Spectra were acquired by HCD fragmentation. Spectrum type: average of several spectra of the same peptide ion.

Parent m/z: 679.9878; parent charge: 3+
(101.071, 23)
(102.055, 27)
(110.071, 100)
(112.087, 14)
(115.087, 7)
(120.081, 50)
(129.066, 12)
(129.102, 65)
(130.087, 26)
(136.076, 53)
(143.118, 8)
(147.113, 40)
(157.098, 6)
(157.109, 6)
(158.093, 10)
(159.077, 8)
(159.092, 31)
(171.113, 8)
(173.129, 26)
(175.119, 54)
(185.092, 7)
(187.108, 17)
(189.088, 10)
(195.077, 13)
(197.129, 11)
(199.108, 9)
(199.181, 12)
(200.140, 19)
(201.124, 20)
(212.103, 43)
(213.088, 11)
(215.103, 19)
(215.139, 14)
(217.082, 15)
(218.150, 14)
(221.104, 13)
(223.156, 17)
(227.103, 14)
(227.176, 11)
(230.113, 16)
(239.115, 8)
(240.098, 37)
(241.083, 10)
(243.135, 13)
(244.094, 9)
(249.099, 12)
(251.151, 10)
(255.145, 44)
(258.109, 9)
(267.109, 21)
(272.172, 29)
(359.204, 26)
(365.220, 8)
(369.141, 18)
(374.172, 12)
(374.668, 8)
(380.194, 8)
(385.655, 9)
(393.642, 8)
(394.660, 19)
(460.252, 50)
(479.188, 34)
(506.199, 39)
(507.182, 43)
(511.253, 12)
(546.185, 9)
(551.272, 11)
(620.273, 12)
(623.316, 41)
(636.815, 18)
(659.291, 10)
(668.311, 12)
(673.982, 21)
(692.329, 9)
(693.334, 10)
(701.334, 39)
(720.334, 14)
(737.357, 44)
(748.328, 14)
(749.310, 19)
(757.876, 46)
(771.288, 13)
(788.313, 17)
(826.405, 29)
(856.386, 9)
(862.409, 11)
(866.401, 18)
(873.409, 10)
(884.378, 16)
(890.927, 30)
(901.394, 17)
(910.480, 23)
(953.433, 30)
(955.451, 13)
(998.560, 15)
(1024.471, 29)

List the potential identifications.
1) QEEHIELIASENYTSPR with a sodium ion in place of a proton (+21.982 Da); the site is not settled: near certain

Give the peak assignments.
a1 101.071
imm. E 102.055
imm. H 110.071
imm. R-NH3 112.087
imm. Y 136.076
internal SP-CO 157.098
y1-H2O 157.109
y1-NH3 158.093
internal AS 159.077
y1 175.119
internal SP 185.092
internal TS 189.088
internal LI-CO 199.181
internal SE 217.082
internal HI-CO 223.156
internal LI 227.176
a2 230.113
internal EH-CO 239.115
b2-H2O 240.098
b2-NH3 241.083
internal EN 244.094
internal EH-H2O 249.099
internal HI 251.151
y2-NH3 255.145
b2 258.109
internal EH 267.109
y2 272.172
y3 359.204
b3-H2O 369.141
internal EHI 380.194
b6-H2O 2+ 385.655
b6 2+ 394.660
y4 460.252
b4-H2O 506.199
b4-NH3 507.182
y14 3+ 551.272
b5-NH3 620.273
y5 623.316
precursor-H2O 3+ 673.982
y12-H2O 2+ 692.329
y12 2+ 701.334
y6-NH3 720.334
y6 737.357
y13 2+ 757.876
b6-NH3 771.288
b6 788.313
y14 2+ 826.405
y7 866.401
a7 873.409
b7-NH3 884.378
y15 2+ 890.927
b7 901.394
y8 953.433
y16 2+ 955.451
y9 1024.471